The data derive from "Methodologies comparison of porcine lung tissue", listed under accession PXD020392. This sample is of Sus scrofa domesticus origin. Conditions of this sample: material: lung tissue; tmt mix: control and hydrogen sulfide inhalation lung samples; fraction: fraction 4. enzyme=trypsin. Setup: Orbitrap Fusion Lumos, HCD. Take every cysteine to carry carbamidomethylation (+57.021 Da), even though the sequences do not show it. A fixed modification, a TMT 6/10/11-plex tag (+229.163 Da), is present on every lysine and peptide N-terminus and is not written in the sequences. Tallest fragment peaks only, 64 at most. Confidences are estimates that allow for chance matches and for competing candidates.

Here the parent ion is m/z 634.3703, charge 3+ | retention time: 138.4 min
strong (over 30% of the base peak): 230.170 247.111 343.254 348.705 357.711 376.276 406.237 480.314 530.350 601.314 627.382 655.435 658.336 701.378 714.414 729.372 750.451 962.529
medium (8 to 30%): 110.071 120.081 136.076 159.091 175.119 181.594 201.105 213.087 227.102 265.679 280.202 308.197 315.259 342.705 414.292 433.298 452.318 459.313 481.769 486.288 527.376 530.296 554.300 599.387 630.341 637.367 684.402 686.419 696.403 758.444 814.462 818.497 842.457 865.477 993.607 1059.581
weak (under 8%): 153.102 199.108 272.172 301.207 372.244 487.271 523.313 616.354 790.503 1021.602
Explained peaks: 136.076 immonium Y; 230.170 cleaved tag; 265.679 y3^2; 315.259 a1; 343.254 b1; 376.276 y1; 414.292 b2; 433.298 y2; 527.376 b3; 530.350 y3; 655.435 b4; 758.444 y5; 790.503 a5; 818.497 b5
What it could be: {"LALQYVPEPMPGK": 0.99}
Chemical formula: C83[13C]8H147N17[15N]2O22S; Calculated mass: 1900.0898 Da; Matched intensity: 25%; Backbone bonds with an ion: 9 of 12; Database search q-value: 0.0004; Measured neutral mass: 1900.089 Da; Order not shown by the fragments: V6-E8, P9-M10